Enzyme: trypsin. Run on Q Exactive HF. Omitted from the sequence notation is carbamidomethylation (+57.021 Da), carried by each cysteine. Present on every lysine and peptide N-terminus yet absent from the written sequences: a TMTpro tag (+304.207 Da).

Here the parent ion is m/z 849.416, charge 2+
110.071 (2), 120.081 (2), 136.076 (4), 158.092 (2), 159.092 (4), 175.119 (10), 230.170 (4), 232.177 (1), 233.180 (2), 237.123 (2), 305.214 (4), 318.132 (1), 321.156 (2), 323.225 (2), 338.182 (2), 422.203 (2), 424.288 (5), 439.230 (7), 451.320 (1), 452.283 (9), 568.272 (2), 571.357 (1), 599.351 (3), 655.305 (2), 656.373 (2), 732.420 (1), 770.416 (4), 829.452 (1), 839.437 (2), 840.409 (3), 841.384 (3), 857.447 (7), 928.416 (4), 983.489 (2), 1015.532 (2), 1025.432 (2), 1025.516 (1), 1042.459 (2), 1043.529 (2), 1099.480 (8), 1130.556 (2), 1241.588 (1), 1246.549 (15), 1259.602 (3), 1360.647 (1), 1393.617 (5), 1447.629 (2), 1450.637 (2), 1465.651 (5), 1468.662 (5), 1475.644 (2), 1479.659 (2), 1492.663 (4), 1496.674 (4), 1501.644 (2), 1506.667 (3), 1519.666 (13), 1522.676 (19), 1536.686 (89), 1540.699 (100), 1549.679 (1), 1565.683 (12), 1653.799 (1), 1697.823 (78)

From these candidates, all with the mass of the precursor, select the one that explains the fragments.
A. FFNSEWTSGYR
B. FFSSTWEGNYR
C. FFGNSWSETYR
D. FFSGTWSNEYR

(C)

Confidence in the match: secure
Explained peaks: {"175.119": "y1", "338.182": "y2", "439.230": "y3", "568.272": "y4", "655.305": "y5", "841.384": "y6", "928.416": "y7", "1042.459": "y8", "1099.480": "y9", "1246.549": "y10", "452.283": "b1", "599.351": "b2", "656.373": "b3", "770.416": "b4", "857.447": "b5", "1043.529": "b6", "1130.556": "b7", "1259.602": "b8", "1360.647": "b9", "158.092": "y1-NH3", "321.156": "y2-NH3", "422.203": "y3-NH3", "1025.432": "y8-NH3", "839.437": "b5-H2O", "1025.516": "b6-H2O", "1241.588": "b8-H2O", "424.288": "a1", "571.357": "a2", "829.452": "a5", "1015.532": "a6", "840.409": "precursor-H2O^2+", "1697.823": "precursor", "120.081": "imm F", "136.076": "imm Y", "159.092": "imm W", "305.214": "tag ion"}